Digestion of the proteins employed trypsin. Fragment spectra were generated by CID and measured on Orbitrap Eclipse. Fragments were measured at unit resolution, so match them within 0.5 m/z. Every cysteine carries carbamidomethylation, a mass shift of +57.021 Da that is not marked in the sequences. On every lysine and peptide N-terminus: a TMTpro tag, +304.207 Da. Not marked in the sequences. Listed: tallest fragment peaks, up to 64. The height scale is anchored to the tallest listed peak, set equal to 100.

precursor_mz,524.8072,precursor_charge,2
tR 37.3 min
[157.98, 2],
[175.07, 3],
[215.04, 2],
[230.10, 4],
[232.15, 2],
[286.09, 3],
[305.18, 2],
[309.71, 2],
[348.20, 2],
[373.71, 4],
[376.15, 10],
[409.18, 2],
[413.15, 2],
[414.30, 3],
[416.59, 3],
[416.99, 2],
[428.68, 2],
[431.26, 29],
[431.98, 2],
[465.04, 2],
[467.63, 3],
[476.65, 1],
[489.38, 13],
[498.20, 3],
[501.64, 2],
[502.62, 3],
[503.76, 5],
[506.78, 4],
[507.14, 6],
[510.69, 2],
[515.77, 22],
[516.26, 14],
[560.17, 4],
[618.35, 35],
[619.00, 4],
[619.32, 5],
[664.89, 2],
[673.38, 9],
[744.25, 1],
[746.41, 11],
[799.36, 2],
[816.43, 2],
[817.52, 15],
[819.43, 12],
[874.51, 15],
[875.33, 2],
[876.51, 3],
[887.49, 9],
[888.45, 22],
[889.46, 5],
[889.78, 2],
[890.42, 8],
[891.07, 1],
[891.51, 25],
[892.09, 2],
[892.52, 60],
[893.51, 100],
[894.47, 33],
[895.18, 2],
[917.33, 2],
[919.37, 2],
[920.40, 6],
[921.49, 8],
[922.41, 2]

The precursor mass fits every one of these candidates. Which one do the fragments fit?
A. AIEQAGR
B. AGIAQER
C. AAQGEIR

Choose A, AIEQAGR. Series b and y, matched ions: 11 for A, 5 for B and 5 for C.

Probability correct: 99%
Ion assignments: 175.07: y_1, 215.04: y_2-17, 232.15: y_2, 286.09: y_3-17, 376.15: b_1, 414.30: y_4-17, 431.26: y_4, 489.38: b_2, 515.77: parent-18^2+, 618.35: b_3, 673.38: y_6, 746.41: b_4, 817.52: b_5, 874.51: b_6, 875.33: b_6 iso1